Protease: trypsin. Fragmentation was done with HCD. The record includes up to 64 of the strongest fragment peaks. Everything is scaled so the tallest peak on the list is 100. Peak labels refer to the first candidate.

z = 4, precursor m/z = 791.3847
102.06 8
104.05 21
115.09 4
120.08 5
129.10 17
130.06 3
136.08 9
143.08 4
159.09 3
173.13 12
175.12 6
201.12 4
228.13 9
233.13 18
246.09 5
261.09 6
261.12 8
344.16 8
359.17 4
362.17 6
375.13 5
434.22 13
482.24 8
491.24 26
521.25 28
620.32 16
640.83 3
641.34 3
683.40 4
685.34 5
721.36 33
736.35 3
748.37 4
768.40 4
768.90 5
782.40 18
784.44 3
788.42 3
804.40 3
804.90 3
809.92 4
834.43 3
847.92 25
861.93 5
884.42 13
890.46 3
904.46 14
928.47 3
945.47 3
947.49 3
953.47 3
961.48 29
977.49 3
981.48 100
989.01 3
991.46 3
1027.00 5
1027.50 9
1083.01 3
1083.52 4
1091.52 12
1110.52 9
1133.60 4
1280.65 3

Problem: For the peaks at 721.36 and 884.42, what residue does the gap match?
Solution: The match is tyrosine (Y): gap 163.06, residue mass 163.06.

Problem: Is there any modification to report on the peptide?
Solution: Negative.

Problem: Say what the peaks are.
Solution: 175.12: y1, 434.22: y4, 521.25: y5, 620.32: y6, 721.36: y7, 884.42: y8, 981.48: y9, 491.24: y9 2+, 1110.52: y10, 201.12: b2, 736.35: b6, 977.49: b8, 1133.60: b9, 1280.65: b10, 640.83: b10 2+, 782.40: b12 2+, 847.92: b13 2+, 904.46: b14 2+, 961.48: b15 2+, 1027.00: b16 2+, 1091.52: b17 2+, 482.24: y9-H2O 2+, 1083.01: b17-NH3 2+, 173.13: a2, 228.13: int(LN), 233.13: int(PY-CO), 246.09: int(NM), 261.09: int(ME), 261.12: int(PY), 344.16: int(PYT-H2O), 359.17: int(MLN), 362.17: int(PYT), 375.13: int(NME), 102.06: imm E, 104.05: imm M, 120.08: imm F, 136.08: imm Y, 159.09: imm W, 641.34: b10 2+ isotope, 1027.50: b16 2+ isotope, 1083.52: b17-NH3 2+ isotope

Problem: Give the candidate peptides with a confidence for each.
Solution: SIKYDEQIRFPWMLNMEPYTVSGMAR
Estimated probability: 0.99

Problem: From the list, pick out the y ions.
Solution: y1, y4, y5, y6, y7, y8, y9 and y10.